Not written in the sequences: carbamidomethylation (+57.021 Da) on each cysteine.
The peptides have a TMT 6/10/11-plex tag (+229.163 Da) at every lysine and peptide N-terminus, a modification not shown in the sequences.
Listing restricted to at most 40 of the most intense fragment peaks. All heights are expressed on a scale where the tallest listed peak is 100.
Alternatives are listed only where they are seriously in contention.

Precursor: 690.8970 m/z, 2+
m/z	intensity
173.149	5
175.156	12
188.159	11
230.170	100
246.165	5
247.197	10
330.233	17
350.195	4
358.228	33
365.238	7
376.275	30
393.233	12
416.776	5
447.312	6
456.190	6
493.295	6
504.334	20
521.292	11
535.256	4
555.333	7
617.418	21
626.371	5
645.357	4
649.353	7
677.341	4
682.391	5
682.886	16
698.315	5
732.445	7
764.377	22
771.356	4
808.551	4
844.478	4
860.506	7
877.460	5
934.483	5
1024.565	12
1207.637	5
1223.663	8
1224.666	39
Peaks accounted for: 230.170 = intact tag | 330.233 = a1 | 358.228 = b1 | 376.275 = y1 | 447.312 = y2 | 493.295 = a2 | 504.334 = y3 | 521.292 = b2 | 617.418 = y4 | 649.353 = b3 | 682.391 = prec-NH3²⁺ | 732.445 = y5 | 764.377 = b4 | 860.506 = y6 | 877.460 = b5 | 934.483 = b6
Sequence: QYQDLGAK (confident, 99%)
Modified residues: only the fixed ones | Elemental formula: C56[13C]8H103N13[15N]2O18 | Share of listed intensity explained: 60% | Cleavages seen: 7 of 7

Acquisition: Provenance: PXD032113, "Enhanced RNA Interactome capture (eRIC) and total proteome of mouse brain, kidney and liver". Sample origin: Mus musculus. The sample: strain: C57BL/6J; genotype: wild type. Digestion enzyme: trypsin. Mass spectrometer used: Orbitrap Fusion Lumos.